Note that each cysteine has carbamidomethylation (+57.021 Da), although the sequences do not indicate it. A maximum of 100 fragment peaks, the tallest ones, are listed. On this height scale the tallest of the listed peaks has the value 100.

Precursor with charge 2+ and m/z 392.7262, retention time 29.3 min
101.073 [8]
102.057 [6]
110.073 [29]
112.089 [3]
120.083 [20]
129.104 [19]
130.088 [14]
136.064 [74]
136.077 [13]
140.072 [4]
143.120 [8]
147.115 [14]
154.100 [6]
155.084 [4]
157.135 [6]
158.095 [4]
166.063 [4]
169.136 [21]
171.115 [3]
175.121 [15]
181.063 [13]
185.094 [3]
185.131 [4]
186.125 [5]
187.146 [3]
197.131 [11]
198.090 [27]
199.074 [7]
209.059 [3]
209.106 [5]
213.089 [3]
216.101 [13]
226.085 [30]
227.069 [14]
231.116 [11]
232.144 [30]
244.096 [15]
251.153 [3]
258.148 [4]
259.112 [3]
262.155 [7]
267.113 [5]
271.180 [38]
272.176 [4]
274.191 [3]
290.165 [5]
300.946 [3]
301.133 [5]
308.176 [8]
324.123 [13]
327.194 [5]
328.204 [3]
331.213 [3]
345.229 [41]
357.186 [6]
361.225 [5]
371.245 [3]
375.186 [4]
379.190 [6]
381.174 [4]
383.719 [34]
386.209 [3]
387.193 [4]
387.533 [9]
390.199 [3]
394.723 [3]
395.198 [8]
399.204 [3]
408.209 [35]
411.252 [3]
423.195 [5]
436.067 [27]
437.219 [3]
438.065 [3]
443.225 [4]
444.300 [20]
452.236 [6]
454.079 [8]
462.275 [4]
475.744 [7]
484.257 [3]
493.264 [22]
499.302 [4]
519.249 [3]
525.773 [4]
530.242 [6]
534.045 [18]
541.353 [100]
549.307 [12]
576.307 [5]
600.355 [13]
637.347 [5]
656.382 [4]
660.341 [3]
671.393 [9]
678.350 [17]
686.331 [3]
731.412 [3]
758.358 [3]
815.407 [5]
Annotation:
175.121	y1 +R
232.144	y2 +G
345.229	y3 +I
444.300	y4 +V
541.353	y5 +P
271.180	y5(2+)
656.382	y6 +D
244.096	b2 +QD
158.095	y1-NH3
328.204	y3-NH3
226.085	b2-H2O
227.069	b2-NH3
324.123	b3-NH3
423.195	b4-NH3
101.073	a1
216.101	a2
383.719	p-H2O(2+)
112.089	immonium R-NH3
Peptide call: QDPVIGR (0.99)
Formula: C33H57N11O11; Error: +17.8 ppm; Share of listed intensity explained: 36%; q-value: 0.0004; Precursor neutral mass: 783.438 Da

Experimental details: Recorded for this sample: material: bacterial cells; medium: meat simulation medium; time: exponential growth phase. The sample was digested using trypsin. MS instrument: Q Exactive HF-X | fragmentation: HCD.